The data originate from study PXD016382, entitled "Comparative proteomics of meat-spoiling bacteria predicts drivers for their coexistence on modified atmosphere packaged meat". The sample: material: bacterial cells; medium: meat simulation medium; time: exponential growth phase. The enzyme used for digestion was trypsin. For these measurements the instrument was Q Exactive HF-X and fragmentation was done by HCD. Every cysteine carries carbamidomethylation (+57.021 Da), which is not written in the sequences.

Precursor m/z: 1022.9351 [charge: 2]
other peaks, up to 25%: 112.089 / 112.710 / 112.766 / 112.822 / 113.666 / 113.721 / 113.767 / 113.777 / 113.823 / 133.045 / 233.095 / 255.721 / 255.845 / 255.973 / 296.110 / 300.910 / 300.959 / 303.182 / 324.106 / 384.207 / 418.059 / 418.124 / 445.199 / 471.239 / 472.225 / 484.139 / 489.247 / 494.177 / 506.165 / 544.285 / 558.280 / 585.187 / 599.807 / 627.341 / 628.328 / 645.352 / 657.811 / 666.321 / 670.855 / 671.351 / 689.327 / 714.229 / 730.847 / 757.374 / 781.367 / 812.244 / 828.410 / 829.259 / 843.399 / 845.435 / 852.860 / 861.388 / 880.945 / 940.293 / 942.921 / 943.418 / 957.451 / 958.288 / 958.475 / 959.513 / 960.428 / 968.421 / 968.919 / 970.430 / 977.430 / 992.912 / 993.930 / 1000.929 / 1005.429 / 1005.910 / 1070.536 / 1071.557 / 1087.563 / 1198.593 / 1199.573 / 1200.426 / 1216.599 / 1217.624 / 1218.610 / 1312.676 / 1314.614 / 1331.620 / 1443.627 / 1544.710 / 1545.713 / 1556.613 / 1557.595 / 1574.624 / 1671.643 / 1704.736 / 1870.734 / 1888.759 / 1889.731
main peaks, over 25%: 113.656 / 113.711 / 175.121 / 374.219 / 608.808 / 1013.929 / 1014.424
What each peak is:
112.089: imm R-NH3
133.045: a1
175.121: y1
296.110: a2
303.182: y2
324.106: b2
374.219: y3
471.239: y4-H2O
472.225: y4-NH3
484.139: b3
489.247: y4
506.165: CTED internal
544.285: y9 2+
585.187: b4
599.807: y10-H2O 2+
608.808: y10 2+
627.341: y5-H2O
628.328: y5-NH3
645.352: y5
657.811: y11-NH3 2+
666.321: y11 2+
714.229: b5
730.847: y12 2+
757.374: y6-NH3
781.367: y13 2+
828.410: y7-NH3
829.259: b6
845.435: y7
852.860: y14-NH3 2+
861.388: y14 2+
940.293: b7-H2O
942.921: y15 2+
943.418: y15 2+ iso1
957.451: y8-NH3
1013.929: prec-H2O 2+
1014.424: prec-NH3 2+
1070.536: y9-NH3
1087.563: y9
1198.593: y10-H2O
1199.573: y10-NH3
1200.426: b9
1216.599: y10
1314.614: y11-NH3
1331.620: y11
1544.710: y13-NH3
1545.713: y13-NH3 iso1
1556.613: b12
1671.643: b13
1704.736: y14-NH3
1870.734: b15
Suggested sequence: CYCTEDELEAERDAQR
Estimated probability: 99%
Not ruled out: none in contention
Chemical formula: C80H125N25O34S2 | Matched intensity: 67% | Bonds covered: 13 of 15 | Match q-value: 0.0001 | Protein: Glutamate--tRNA ligase (gltX, A0AAW8RAL4) | Organism: Carnobacterium divergens | Residues the ladder does not order: L8-E9, A10-E11